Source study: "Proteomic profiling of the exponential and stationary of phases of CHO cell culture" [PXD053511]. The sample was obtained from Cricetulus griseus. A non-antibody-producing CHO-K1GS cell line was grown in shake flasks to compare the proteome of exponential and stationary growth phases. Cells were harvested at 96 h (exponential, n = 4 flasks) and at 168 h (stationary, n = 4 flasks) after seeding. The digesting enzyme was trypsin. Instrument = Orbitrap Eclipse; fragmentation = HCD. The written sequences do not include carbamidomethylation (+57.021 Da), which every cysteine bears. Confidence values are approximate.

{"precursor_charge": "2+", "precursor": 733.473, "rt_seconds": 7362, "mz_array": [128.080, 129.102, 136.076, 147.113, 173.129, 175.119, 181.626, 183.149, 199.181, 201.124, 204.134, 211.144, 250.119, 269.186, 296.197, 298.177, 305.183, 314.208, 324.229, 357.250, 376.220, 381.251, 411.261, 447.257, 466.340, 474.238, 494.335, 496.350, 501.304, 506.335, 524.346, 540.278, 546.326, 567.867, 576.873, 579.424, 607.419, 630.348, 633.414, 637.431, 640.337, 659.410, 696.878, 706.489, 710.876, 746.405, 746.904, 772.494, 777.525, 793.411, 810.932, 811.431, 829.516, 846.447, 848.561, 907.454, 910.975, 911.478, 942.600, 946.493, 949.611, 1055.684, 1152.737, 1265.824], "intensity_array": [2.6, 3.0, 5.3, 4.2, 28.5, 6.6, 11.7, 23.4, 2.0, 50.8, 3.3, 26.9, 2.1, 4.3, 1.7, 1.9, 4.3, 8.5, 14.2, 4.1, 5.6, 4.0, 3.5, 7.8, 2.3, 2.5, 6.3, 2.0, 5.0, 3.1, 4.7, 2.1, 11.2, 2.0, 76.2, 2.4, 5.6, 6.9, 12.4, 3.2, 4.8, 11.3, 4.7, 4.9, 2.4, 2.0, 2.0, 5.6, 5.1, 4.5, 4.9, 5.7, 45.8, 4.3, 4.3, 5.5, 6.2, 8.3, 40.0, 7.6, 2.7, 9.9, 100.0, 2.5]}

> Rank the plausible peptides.
  SLIPLLGLLVAATGK (confident)

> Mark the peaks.
129.102  y1-H2O
147.113  y1
173.129  a2
183.149  int(IP-CO)
201.124  b2
204.134  y2
211.144  int(IP)
296.197  b3-H2O
305.183  y3
314.208  b3
324.229  int(LIP)
376.220  y4
381.251  int(PLLG)
411.261  b4
447.257  y5
494.335  int(PLLGL)
496.350  a5
506.335  b5-H2O
524.346  b5
546.326  y6
567.867  y12-H2O++
576.873  y12++
607.419  int(PLLGLL)
633.414  y13++
637.431  b6
659.410  y7
772.494  y8
829.516  y9
942.600  y10
1055.684  y11
1152.737  y12
1265.824  y13

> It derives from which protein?
NADH-ubiquinone oxidoreductase chain 5 (ND5, C9VZQ4), residues 208 to 222 (other genes whose proteins hold it: 1).

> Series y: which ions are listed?
y1, y2, y3, y4, y5, y6, y7, y8, y9, y10, y11, y12 and y13.